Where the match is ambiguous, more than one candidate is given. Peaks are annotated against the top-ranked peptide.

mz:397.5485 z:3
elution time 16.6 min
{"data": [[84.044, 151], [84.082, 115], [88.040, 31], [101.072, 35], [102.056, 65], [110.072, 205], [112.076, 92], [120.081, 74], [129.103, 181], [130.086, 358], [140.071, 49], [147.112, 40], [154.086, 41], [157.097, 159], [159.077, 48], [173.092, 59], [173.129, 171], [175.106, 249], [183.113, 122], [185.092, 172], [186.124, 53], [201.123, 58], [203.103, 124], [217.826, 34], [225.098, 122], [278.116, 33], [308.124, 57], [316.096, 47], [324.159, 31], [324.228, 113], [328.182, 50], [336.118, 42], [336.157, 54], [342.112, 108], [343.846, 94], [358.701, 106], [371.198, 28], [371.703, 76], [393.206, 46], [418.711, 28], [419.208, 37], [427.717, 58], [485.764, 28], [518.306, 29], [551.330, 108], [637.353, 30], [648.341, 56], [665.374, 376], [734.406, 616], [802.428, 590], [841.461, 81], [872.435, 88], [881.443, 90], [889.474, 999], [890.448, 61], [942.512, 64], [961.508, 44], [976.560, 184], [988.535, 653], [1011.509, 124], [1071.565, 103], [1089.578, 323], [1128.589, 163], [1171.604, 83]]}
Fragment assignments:
- 551.330: y4
- 665.374: y5 +N
- 802.428: y6 +H
- 889.474: y7 +S
- 988.535: y8 +V
- 1089.578: y9 +T
- 203.103: b2 +TT
- 648.341: y5-NH3
- 393.206: y6-NH3²⁺
- 872.435: y7-NH3
- 485.764: y8-H2O²⁺
- 1071.565: y9-H2O
- 185.092: b2-H2O
- 371.198: b4-H2O
- 175.106: a2
- 173.129: TV-CO internal
- 183.113: TV-H2O internal
- 201.123: TV internal
- 225.098: SH internal
- 84.082: Imm-K-NH3
- 110.072: Imm-H
- 120.081: Imm-F
Interpretation: TTVSHNTKRF
Confidence in the match: high
PTMs: none | Monoisotopic mass: 1189.6204 Da | Error: +2.8 ppm | Intensity explained: 55% | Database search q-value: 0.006 | Protein: NADH-cytochrome b5 reductase 1 (CYB5R1, Q9UHQ9) | Protein positions: 55-64 | Neutral mass: 1189.624 Da

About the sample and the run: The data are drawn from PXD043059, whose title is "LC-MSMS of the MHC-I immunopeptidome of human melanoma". Origin (species): Homo sapiens. Experimental condition: extract: MHC class I immunoprecipitated peptides. The peptides were analyzed without enzymatic digestion. The instrument was orbitrap.